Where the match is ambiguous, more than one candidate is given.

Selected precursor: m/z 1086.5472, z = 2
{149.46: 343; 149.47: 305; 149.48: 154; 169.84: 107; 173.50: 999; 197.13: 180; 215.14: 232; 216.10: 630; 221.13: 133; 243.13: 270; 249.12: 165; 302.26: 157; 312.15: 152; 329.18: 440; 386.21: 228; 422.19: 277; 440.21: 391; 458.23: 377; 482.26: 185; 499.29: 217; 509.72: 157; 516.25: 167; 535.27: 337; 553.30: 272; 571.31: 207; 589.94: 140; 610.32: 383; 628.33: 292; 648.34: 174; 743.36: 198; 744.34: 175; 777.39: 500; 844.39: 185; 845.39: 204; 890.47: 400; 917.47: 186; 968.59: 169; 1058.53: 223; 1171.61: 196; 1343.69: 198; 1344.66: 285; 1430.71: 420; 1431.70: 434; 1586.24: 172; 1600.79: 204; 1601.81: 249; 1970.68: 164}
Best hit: not identified
Observed mass: 2171.080 Da

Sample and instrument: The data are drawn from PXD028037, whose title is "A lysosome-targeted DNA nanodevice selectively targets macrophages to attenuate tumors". Material from Mus musculus was analysed. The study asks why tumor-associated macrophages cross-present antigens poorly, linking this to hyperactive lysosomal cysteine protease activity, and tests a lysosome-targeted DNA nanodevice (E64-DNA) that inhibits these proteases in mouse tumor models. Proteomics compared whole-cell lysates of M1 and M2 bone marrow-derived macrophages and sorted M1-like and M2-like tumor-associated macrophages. The protease here was trypsin. For these measurements the instrument was Orbitrap Fusion Lumos and fragmentation was done by HCD.